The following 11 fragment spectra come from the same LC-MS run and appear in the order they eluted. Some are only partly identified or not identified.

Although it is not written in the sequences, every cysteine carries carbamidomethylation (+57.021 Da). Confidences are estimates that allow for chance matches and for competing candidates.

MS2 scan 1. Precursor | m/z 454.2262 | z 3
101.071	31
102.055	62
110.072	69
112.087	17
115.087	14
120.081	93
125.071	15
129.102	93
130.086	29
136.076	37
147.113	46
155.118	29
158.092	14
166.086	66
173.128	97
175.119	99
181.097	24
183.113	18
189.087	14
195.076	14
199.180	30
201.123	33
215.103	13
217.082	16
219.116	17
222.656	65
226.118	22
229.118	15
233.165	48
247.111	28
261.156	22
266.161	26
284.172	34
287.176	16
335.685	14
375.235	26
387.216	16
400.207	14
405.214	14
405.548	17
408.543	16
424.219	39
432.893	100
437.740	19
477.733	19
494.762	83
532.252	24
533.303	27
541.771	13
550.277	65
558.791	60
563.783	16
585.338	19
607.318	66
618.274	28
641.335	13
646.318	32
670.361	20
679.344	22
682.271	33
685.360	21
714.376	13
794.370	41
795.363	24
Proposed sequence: VM[Oxidation]VDANESTIHK picked at isotope +1
Confidence: high
Not ruled out: none close
Matched intensity: 21% | Measured neutral mass: 1359.657 Da (M+1 peak)
Identified fragments: y1 at 147.113; y2 at 284.172; y5 at 585.338; y6 at 714.376; b2 at 247.111; y1-H2O at 129.102; y1-NH3 at 130.086; y2-H2O at 266.161; b2-CH4SO at 183.113; a2 at 219.116; Imm-E at 102.055; Imm-H at 110.072

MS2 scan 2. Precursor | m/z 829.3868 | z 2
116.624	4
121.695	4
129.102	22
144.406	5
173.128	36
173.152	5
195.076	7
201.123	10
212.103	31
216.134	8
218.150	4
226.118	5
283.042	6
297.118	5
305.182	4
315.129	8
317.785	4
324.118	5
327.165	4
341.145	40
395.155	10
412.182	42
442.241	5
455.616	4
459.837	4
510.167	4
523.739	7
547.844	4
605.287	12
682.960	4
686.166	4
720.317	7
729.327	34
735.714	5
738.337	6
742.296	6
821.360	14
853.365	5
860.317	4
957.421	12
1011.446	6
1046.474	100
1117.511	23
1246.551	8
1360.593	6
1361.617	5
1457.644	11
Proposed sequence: TVPNEAPQTN[Deamidated]GNESKA
Confidence: very high
Not ruled out: none close
Matched intensity: 74% | Measured neutral mass: 1656.759 Da
Identified fragments: y2 at 218.150; y3 at 305.182; y6 at 605.287; y7 at 720.317; y8 at 821.360; y10 at 1046.474; y10²⁺ at 523.739; y11 at 1117.511; y12 at 1246.551; y13 at 1360.593; y14 at 1457.644; y14²⁺ at 729.327; b2 at 201.123; a2 at 173.128; int(PN) at 212.103; int(SK) at 216.134; int(PQ) at 226.118; int(NEA-H2O) at 297.118; int(NEA) at 315.129; int(PQT) at 327.165; int(PNE) at 341.145; int(PNEA) at 412.182

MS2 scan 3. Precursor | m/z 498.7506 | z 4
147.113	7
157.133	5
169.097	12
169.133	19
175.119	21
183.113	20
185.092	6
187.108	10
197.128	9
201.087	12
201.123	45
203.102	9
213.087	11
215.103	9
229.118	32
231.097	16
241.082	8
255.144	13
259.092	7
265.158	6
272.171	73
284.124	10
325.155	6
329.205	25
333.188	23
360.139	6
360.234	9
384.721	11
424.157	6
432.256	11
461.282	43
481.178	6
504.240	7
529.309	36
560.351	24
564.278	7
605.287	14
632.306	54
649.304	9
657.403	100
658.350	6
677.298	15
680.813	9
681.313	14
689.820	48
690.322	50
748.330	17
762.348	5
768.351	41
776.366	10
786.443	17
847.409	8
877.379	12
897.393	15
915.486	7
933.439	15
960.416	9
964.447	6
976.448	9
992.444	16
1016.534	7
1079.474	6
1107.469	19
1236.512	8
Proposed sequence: VN[Deamidated]GNHGPVAETEEPVTGRK
Confidence: high
Not ruled out: none close
Matched intensity: 30% | Measured neutral mass: 1990.973 Da
Identified fragments: y1 at 147.113; y3 at 360.234; y4 at 461.282; y5 at 560.351; y6 at 657.403; y6²⁺ at 329.205; y7 at 786.443; y8 at 915.486; y9 at 1016.534; y12²⁺ at 658.350; b2 at 215.103; b7 at 677.298; b8 at 776.366; b9 at 847.409; b10 at 976.448; y7-H2O²⁺ at 384.721; a2 at 187.108; a7 at 649.304; int(ETE) at 360.139; int(N[Deamidated]GNH) at 424.157

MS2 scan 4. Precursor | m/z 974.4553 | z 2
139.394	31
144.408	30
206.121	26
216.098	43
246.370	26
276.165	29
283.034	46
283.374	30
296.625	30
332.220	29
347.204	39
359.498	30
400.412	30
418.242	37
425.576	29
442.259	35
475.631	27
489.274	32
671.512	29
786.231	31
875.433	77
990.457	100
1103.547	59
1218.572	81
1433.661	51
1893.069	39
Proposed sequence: SQGELSQDLN[Deamidated]GNSQAAATR
Confidence: very high
Not ruled out: none close
Matched intensity: 52% | Measured neutral mass: 1946.896 Da
Identified fragments: y2 at 276.165; y3 at 347.204; y4 at 418.242; y5 at 489.274; y9 at 875.433; y10 at 990.457; y11 at 1103.547; y12 at 1218.572; y14 at 1433.661; b2 at 216.098

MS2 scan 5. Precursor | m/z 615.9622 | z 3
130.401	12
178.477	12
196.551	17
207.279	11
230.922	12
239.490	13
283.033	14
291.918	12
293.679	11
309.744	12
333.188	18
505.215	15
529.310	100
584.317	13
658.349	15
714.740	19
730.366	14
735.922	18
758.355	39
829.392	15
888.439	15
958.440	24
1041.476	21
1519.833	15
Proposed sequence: VN[Ammonia-loss]GNHGPVAETEEPVTGR
Confidence: very low
Not ruled out: VNGN[Ammonia-loss]HGPVAETEEPVTGR, very low
Measured neutral mass: 1844.865 Da
Identified fragments (first sequence): y3 at 333.188; y5 at 529.310; y6 at 658.349; y8 at 888.439; b5 at 505.215; b8 at 758.355; b9 at 829.392; b10 at 958.440; b11-H2O at 1041.476; a8 at 730.366

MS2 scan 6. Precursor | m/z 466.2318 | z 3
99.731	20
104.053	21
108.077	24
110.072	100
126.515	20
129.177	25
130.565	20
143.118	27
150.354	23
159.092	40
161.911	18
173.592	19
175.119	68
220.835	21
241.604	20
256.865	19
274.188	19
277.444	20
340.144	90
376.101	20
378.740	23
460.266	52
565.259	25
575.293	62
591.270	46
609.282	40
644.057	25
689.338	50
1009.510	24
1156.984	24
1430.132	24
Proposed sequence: MAHPATVNDWVR
Confidence: very high
Not ruled out: none close
Matched intensity: 57% | Measured neutral mass: 1395.674 Da
Identified fragments: y1 at 175.119; y2 at 274.188; y3 at 460.266; y4 at 575.293; y5 at 689.338; b3 at 340.144; b6 at 609.282; b6-H2O at 591.270; Imm-M at 104.053; Imm-H at 110.072; Imm-W at 159.092

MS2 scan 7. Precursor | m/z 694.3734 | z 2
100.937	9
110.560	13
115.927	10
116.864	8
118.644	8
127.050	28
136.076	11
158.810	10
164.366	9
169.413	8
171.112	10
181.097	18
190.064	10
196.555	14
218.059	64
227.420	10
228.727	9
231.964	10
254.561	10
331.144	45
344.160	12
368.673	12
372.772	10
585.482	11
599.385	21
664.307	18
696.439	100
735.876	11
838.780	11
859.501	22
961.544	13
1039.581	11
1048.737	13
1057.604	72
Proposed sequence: CGLPTYPPILTR
Confidence: high
Not ruled out: none close
Matched intensity: 55% | Measured neutral mass: 1386.732 Da
Identified fragments: y5 at 599.385; y6 at 696.439; y7 at 859.501; y9 at 1057.604; b2 at 218.059; b3 at 331.144; a2 at 190.064; int(GL) at 171.112; Imm-Y at 136.076

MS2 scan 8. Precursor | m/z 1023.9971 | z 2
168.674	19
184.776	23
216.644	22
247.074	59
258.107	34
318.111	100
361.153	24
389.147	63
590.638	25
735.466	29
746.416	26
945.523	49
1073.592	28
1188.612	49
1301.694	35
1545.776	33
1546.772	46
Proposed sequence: MDAAIEDLN[Deamidated]QSLNLLEEK
Confidence: high
Not ruled out: none close
Matched intensity: 78% | Measured neutral mass: 2045.980 Da
Identified fragments: y8 at 945.523; y9 at 1073.592; y10 at 1188.612; y11 at 1301.694; y13 at 1545.776; b2 at 247.074; b3 at 318.111; b4 at 389.147; a4 at 361.153; int(DAA) at 258.107; y13 13C at 1546.772

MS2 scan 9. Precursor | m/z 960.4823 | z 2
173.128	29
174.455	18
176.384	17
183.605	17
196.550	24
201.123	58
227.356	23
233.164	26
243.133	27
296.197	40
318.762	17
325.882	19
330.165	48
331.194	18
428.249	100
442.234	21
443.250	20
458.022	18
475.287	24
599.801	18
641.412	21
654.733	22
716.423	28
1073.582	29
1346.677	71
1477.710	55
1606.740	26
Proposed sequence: ISIEMN[Deamidated]GTLEDQLTNLK
Confidence: high
Not ruled out: none close
Matched intensity: 51% | Measured neutral mass: 1918.950 Da
Identified fragments: y4 at 475.287; y6 at 716.423; y9 at 1073.582; y12 at 1346.677; y13 at 1477.710; b2 at 201.123; b4 at 443.250; b3-H2O at 296.197; a2 at 173.128; int(IE) at 243.133; int(SIE) at 330.165

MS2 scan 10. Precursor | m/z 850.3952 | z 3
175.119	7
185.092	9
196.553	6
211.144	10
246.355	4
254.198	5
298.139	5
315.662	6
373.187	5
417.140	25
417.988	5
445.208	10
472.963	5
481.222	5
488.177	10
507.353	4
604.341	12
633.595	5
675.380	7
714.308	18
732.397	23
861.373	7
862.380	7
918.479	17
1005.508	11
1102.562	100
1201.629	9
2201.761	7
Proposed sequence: DDWAPDFGPAEFVPSWGATVTGAR
Confidence: high
Not ruled out: none close
Matched intensity: 72% | Measured neutral mass: 2548.164 Da
Identified fragments: y1 at 175.119; y6 at 604.341; y7 at 675.380; y8 at 732.397; y9 at 918.479; y10 at 1005.508; y11 at 1102.562; y12 at 1201.629; b3 at 417.140; b4 at 488.177; int(PS) at 185.092; int(PAE) at 298.139; int(FGPA) at 373.187; int(PAEF) at 445.208

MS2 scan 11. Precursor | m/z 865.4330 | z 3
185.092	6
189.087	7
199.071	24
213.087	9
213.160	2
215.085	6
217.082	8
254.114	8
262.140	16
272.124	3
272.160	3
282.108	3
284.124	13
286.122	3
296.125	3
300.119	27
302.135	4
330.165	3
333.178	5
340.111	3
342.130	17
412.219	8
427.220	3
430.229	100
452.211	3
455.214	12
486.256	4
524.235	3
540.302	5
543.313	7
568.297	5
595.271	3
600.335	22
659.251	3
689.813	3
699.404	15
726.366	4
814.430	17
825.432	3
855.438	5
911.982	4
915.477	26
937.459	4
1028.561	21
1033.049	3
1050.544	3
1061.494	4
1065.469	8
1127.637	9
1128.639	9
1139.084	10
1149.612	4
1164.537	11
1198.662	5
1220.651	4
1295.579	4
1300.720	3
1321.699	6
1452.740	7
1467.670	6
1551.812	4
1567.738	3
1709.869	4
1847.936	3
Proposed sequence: no reliable match
Measured neutral mass: 2593.277 Da

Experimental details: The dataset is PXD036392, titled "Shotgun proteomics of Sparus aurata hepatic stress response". Taxonomy: Sparus aurata. Digest: trypsin. Source instrument: Q Exactive.